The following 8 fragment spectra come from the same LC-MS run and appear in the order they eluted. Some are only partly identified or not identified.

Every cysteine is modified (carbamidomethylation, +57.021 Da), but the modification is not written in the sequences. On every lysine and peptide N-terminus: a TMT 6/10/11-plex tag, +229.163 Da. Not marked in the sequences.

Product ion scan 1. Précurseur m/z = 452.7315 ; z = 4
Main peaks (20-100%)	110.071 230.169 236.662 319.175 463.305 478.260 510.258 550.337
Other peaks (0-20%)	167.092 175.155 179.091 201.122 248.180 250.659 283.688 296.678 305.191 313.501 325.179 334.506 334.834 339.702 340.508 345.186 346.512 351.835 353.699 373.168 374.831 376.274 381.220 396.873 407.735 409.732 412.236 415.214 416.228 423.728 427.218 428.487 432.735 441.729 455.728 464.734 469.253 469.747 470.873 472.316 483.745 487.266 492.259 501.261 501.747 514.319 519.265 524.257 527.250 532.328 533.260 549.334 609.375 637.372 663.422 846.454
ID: RNHS[Phospho]M[Oxidation]GHISSK, 99%
Chemical formula: C66[13C]8H125N22[15N]2O24PS
Theoretical neutral mass: 1806.8966 Da
Share of listed intensity explained: 41%
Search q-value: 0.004
Order not fixed by the main ion series: R1-N2, S4-H7
Peak labels: y3 at 550.337 | immonium H at 110.071 | y2 at 463.305 | tag ion at 230.169 | y1 at 376.274 | y4 at 663.422 | b4-H3PO4(2+) at 353.699 | b7-H3PO4(2+) at 524.257 | b6-H3PO4(2+) at 455.728 | y3-H2O at 532.328 | b3 at 637.372 | a3 at 609.375 | b2(2+) at 250.659 | b5-H3PO4(2+) at 427.218 | a2 at 472.316

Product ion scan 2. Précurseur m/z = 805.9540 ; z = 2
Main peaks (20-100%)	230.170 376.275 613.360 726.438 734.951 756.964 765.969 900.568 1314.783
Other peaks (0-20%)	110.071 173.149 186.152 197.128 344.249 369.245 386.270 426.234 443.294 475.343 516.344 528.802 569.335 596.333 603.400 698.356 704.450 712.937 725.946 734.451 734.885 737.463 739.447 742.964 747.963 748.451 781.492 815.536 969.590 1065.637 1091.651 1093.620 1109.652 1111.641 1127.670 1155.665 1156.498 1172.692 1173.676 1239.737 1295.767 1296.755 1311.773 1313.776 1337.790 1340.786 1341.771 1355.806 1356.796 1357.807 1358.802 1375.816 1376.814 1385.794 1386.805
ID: RGTS[Phospho]PVTQVK, 95%
Chemical formula: C61[13C]8H122N17[15N]2O22P
Theoretical neutral mass: 1609.8959 Da
Share of listed intensity explained: 40%
Order not fixed by the main ion series: T3-S4, P5-V6
Peak labels: tag ion at 230.170 | b4-H3PO4 at 613.360 | prec-H3PO4(2+) at 756.964 | y1 at 376.275 | y6 at 900.568 | b1 at 386.270 | y2 at 475.343 | y4 at 704.450 | b9-H3PO4(2+) at 569.335 | y9-H3PO4 at 1127.670 | y3 at 603.400 | a3 at 516.344 | y7-H3PO4 at 969.590 | internal-PVTQ at 426.234 | b2 at 443.294

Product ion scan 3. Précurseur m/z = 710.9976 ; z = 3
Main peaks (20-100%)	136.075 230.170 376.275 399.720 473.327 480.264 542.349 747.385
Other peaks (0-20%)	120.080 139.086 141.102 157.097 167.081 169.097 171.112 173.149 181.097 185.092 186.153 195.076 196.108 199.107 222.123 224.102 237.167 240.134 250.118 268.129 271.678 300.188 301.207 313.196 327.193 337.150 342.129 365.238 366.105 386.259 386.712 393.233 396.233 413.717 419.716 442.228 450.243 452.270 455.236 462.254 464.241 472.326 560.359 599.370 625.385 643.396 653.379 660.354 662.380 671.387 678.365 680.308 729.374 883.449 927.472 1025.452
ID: YSPTS[Phospho]PTYSPTS[Phospho]PK, 70%; or YSPTS[Phospho]PTYSPT[Phospho]SPK, 10%; or YSPTSPTYS[Phospho]PTS[Phospho]PK, 5%
These differ only in where the modification sits.
Peak labels, taking the likeliest candidate: y2 at 473.327 | tag ion at 230.170 | b2 at 480.264 | y1 at 376.275 | y3-H3PO4 at 542.349 | immonium Y at 136.075 | b5-H3PO4 at 747.385 | b1 at 393.233 | y3-H3PO4(2+) at 271.678 | y2(2+) at 237.167 | internal-PT-CO at 171.112 | b4-H2O at 660.354 | internal-SP-CO at 157.097 | internal-PT-H2O at 181.097 | internal-SP-H2O at 167.081 | internal-SP at 185.092 | b2-H2O at 462.254 | a2 at 452.270 | internal-PT at 199.107 | y4-H3PO4 at 643.396 | b4 at 678.365 | y5(2+) at 419.716 | a1 at 365.238 | b7-H2O at 1025.452 | internal-PTS[Phospho] at 366.105

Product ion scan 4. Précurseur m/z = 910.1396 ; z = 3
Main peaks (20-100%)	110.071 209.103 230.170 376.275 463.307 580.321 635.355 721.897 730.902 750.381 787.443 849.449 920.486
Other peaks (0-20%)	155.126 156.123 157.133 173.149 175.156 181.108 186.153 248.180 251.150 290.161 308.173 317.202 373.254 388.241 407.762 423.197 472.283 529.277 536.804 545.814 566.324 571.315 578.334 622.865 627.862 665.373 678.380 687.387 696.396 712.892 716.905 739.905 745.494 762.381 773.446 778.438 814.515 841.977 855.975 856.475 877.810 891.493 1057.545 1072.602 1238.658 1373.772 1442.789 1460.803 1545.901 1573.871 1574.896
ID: SAKS[Phospho]EESLTSLHAVDGDSK, 99%
Chemical formula: C104[13C]12H194N26[15N]3O43P
Theoretical neutral mass: 2727.3937 Da
Share of listed intensity explained: 74%
Order not fixed by the main ion series: S4-L11
Peak labels: y2 at 463.307 | tag ion at 230.170 | immonium H at 110.071 | y4 at 635.355 | y7 at 920.486 | y5 at 750.381 | y6 at 849.449 | b10-H3PO4(2+) at 730.902 | internal-HA at 209.103 | b7-H3PO4(2+) at 580.321 | y1 at 376.275 | b11-H3PO4(2+) at 787.443 | b9-H3PO4(2+) at 687.387 | y8 at 1057.545 | b6-H3PO4(2+) at 536.804 | b12-H3PO4(2+) isotope at 856.475 | internal-HA-CO at 181.108 | b1 at 317.202 | y8(2+) at 529.277 | y3 at 578.334 | b12-H3PO4(2+) at 855.975 | b3 at 745.494 | b6-H3PO4 at 1072.602 | b10-H3PO4 at 1460.803 | b5-H3PO4(2+) at 472.283 | b11-H3PO4 at 1573.871 | b4-H3PO4(2+) at 407.762 | internal-HAVD at 423.197 | internal-LH at 251.150 | b4-H3PO4 at 814.515 | b2 at 388.241 | b3(2+) at 373.254 | b13-H3PO4(2+) at 891.493 | b9-H3PO4 at 1373.772 | internal-HAV at 308.173

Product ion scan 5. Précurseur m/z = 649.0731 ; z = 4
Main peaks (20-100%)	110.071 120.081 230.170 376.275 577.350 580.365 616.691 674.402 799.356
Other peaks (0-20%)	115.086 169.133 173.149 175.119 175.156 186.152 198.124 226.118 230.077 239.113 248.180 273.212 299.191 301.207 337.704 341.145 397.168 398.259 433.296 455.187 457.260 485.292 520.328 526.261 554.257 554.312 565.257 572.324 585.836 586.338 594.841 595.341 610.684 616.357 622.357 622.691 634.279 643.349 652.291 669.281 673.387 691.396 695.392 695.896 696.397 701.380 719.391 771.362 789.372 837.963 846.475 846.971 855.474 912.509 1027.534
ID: S[Phospho]VSSFPVPQDNVDTHPGSGK, 99%
Chemical formula: C104[13C]8H176N27[15N]2O39P
Theoretical neutral mass: 2592.2627 Da
Share of listed intensity explained: 58%
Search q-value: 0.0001
Order not fixed by the main ion series: V2-V12, T14-H15
Peak labels: y5 at 674.402 | tag ion at 230.170 | immonium F at 120.081 | b5-H2O at 799.356 | immonium H at 110.071 | y4 at 577.350 | y1 at 376.275 | b4-H2O at 652.291 | b5-H3PO4 at 719.391 | b2-H3PO4 at 398.259 | internal-PQ at 226.118 | b3-H2O at 565.257 | y3 at 520.328 | internal-PQD at 341.145 | b1 at 397.168 | b4-H3PO4 at 572.324 | y2 at 433.296 | internal-PQDN at 455.187 | b3-H3PO4 at 485.292 | internal-PQ-CO at 198.124 | y5(2+) at 337.704 | internal-TH at 239.113 | internal-DN at 230.077 | y8 at 1027.534 | internal-PQDNV at 554.257 | y7 at 912.509 | internal-PQDNVD at 669.281

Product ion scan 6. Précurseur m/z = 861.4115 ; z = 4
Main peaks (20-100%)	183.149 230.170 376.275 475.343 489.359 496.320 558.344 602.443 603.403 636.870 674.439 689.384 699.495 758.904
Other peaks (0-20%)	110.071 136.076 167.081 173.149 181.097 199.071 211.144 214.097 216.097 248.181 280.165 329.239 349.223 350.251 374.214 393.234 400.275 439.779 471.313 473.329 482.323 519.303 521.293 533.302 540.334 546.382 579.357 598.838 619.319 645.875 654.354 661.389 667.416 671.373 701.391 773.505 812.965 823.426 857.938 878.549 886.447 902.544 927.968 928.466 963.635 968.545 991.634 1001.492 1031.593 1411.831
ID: YQKLPS[Phospho]DEDES[Phospho]GTEESDNTPLLK, 25%; or YQKLPS[Phospho]DEDESGTEES[Phospho]DNTPLLK, 25%; or YQKLPS[Phospho]DEDESGT[Phospho]EESDNTPLLK, 25%; or YQKLPS[Phospho]DEDESGTEESDNT[Phospho]PLLK, 25%
These differ only in where the modification sits.
Peak labels, taking the likeliest candidate: y1 at 376.275 | y4 at 699.495 | y2 at 489.359 | tag ion at 230.170 | b9-H3PO4(2+) at 758.904 | b4(2+) at 496.320 | b7-H3PO4(2+) at 636.870 | y3 at 602.443 | internal-LP-CO at 183.149 | b4 at 991.634 | b3 at 878.549 | internal-LP at 211.144 | b3(2+) at 439.779 | y4(2+) at 350.251 | b8-H3PO4(2+) at 701.391 | internal-NT at 216.097 | b6-H3PO4(2+) at 579.357 | a4 at 963.635 | b10-H3PO4(2+) at 823.426 | immonium Y at 136.076 | b1 at 393.234 | b2 at 521.293

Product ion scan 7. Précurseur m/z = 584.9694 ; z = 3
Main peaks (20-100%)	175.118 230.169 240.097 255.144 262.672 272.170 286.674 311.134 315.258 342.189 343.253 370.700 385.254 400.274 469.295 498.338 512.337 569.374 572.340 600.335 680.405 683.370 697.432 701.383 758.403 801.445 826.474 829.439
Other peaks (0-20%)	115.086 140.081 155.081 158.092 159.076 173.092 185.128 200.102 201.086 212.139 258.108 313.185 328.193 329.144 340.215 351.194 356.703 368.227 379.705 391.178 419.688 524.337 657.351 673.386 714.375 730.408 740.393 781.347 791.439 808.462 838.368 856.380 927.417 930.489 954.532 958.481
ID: IGS[Phospho]MTGAEQALLPR, 99%
Chemical formula: C69[13C]4H127N19[15N]O25PS
Theoretical neutral mass: 1751.8844 Da
Share of listed intensity explained: 73%
Order not fixed by the main ion series: S3-T5
Peak labels: y2 at 272.170 | y2-NH3 at 255.144 | y5 at 569.374 | y4 at 498.338 | b3-H3PO4 at 469.295 | b6-H3PO4 at 758.403 | tag ion at 230.169 | b4-H3PO4 at 600.335 | y1 at 175.118 | y6 at 697.432 | y3 at 385.254 | internal-EQ-H2O at 240.097 | b7-H3PO4 at 829.439 | y6-NH3 at 680.405 | b2 at 400.274 | b1 at 343.253 | b5-H3PO4 at 701.383 | y7 at 826.474 | internal-AEQ-H2O at 311.134 | a1 at 315.258 | internal-QAL at 313.185 | b8-H3PO4 at 958.481 | y9 at 954.532 | internal-EQ at 258.108 | internal-AE at 201.086 | y7-H2O at 808.462 | internal-QA at 200.102 | y3-NH3 at 368.227 | b6 at 856.380 | y1-NH3 at 158.092 | b7 at 927.417 | b5-H2O at 781.347 | internal-AEQ at 329.144 | internal-AL at 185.128 | b6-H2O at 838.368 | internal-AE-CO at 173.092 | internal-TG at 159.076

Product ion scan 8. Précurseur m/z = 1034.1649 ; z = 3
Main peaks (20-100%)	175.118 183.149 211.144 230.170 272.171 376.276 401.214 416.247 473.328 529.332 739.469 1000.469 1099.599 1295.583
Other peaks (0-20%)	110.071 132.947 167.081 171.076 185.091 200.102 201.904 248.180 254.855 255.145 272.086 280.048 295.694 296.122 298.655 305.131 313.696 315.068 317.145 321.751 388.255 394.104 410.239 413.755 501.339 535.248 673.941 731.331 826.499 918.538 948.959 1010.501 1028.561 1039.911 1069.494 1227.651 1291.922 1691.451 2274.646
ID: WIPLSSDAQAPLAQPES[Phospho]PTASAGDEPR, 99%
Chemical formula: C129[13C]4H208N34[15N]O48P
Theoretical neutral mass: 3099.4753 Da
Share of listed intensity explained: 64%
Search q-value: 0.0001
Order not fixed by the main ion series: P3-L4, S6-D7, A10-S17, P18-A20, S21-D24
Peak labels: b2 at 529.332 | y2 at 272.171 | tag ion at 230.170 | b1 at 416.247 | internal-IP-CO at 183.149 | y10 at 1000.469 | internal-IP at 211.144 | y1 at 175.118 | y13-H3PO4 at 1295.583 | y3 at 401.214 | b4 at 739.469 | b8 at 1099.599 | b7 at 1028.561 | a1 at 388.255 | b9 at 1227.651 | y2-NH3 at 255.145 | b5 at 826.499 | y7 at 731.331 | internal-QAPL at 410.239 | a2 at 501.339 | internal-AQ at 200.102 | y11-H3PO4 at 1069.494 | y11-H3PO4(2+) at 535.248

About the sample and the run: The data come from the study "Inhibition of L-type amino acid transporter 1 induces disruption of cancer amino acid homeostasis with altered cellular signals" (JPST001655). Source species: Homo sapiens. Recorded for this sample: material: biliary tract cancer cells; strain: KKU-100; time: 15 min; extract: Fe(III)-IMAC phosphopeptide enrichment. The proteins underwent trypsin digestion. Instrument for these spectra: Q Exactive.